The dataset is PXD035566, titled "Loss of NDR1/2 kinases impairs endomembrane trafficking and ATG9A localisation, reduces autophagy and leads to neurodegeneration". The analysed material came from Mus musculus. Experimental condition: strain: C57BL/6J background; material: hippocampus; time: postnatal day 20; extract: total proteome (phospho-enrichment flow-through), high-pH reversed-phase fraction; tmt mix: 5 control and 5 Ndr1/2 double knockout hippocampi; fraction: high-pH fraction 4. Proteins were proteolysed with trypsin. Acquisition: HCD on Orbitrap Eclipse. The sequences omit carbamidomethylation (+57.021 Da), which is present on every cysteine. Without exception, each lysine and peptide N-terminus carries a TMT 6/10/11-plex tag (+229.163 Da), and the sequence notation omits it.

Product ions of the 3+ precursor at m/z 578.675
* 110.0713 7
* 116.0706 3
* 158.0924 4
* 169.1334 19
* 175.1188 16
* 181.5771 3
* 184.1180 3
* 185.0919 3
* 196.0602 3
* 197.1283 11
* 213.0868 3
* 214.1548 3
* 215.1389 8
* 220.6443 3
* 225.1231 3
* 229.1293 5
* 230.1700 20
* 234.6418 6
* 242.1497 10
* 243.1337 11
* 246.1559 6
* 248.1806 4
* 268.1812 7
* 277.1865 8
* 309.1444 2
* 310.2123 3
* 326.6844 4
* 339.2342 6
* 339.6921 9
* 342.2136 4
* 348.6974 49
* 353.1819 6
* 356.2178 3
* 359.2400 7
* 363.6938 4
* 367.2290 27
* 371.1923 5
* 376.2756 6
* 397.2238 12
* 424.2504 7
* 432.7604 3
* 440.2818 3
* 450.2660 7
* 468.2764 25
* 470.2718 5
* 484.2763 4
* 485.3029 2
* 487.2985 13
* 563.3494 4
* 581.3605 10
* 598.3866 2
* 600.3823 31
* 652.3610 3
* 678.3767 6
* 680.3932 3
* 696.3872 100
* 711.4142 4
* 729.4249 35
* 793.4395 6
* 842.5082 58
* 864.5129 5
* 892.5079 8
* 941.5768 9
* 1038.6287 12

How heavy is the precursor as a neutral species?
Using (m/z − 1.00728) × 3, the mass is 1733.003 Da.

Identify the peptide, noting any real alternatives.
HTLDPVLELQLAR, confident, 99%

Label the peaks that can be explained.
immonium H 110.0713; y1-17 158.0924; PV-28 internal 169.1334; y1 175.1188; b1(2+) 184.1180; DP-28 internal 185.0919; PV internal 197.1283; DP internal 213.0868; LQ-28 internal 214.1548; TL internal 215.1389; LE-18 internal 225.1231; y2-17 229.1293; intact tag 230.1700; b2(2+) 234.6418; LQ internal 242.1497; LE internal 243.1337; y2 246.1559; PVL internal 310.2123; a1 339.2342; b4-18(2+) 339.6921; y3-17 342.2136; b4(2+) 348.6974; ELQ-18 internal 353.1819; LEL internal 356.2178; y3 359.2400; b1 367.2290; ELQ internal 371.1923; b5(2+) 397.2238; a2 440.2818; b2-18 450.2660; b2 468.2764; y4-17 470.2718; LELQ internal 484.2763; y4 487.2985; b3-18 563.3494; b3 581.3605; y5 600.3823; b4-18 678.3767; PVLELQ internal 680.3932; b4 696.3872; y6-18 711.4142; y6 729.4249; b5 793.4395; y7 842.5082; a6 864.5129; b6 892.5079; y8 941.5768; y9 1038.6287

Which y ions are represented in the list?
y1, y2, y3, y4, y5, y6, y7, y8 and y9.

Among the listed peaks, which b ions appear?
b1, b2, b3, b4, b5 and b6.

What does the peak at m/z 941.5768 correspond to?
mz=941.5768; ion=y8; description=the last 8 residues (VLELQLAR), charge 1+